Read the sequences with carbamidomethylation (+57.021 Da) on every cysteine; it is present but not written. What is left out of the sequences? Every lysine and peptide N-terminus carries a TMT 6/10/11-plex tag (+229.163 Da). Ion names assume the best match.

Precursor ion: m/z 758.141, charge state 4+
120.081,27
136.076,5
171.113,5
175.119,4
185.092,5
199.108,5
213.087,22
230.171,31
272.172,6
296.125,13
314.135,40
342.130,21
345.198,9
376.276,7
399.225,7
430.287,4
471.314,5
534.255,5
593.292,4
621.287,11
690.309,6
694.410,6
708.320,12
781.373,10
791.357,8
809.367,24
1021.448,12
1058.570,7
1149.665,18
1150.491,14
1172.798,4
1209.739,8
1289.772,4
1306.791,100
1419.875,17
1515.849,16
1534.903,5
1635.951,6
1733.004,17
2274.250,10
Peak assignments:
- 376.276: y1
- 694.410: y4
- 1209.739: y7
- 1306.791: y8
- 1419.875: y9
- 1534.903: y10
- 1635.951: y11
- 1733.004: y12
- 534.255: b3
- 621.287: b4
- 708.320: b5
- 809.367: b6
- 1021.448: b8
- 1150.491: b9
- 1289.772: y8-NH3
- 690.309: b5-H2O
- 791.357: b6-H2O
- 593.292: a4
- 781.373: a6
- 171.113: int. TP-CO
- 185.092: int. PD-CO
- 199.108: int. TP
- 213.087: int. PD
- 296.125: int. TPD-H2O
- 314.135: int. TPD
- 342.130: int. PDE
- 120.081: imm(F)
- 230.171: tag ion
Match: SCGSSTPDEFPTDIPGTKGNFK
Confidence in the match: 0.99
Modified residues: only the fixed ones
Formula: C124[13C]12H212N29[15N]3O43S
Theoretical neutral mass: 3028.5420 Da
Matched intensity: 82%
Backbone bonds with an ion: 14 of 21
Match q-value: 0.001
Source protein: Eukaryotic translation initiation factor 2 subunit 3 (EIF2S3, P41091)
Protein's organism: Homo sapiens
Residues whose order the peaks leave open: S1-G3, P7-D8, G16-K18, G19-F21

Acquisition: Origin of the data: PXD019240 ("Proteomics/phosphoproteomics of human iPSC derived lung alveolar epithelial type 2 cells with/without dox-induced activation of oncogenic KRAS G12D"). Organism: Homo sapiens. Experimental condition: strain: iPSC line with NKX2-1 GFP and SFTPC tdTomato reporters; material: iPSC-derived alveolar epithelial type 2 cells; genotype: doxycycline-inducible KRAS G12D in AAVS1; extract: whole proteome; tmt mix: doxycycline vs vehicle. The protein sample was treated with trypsin for digestion. The instrument used was Q Exactive HF-X. The software merged each recognised isotope cluster into one peak at charge 1.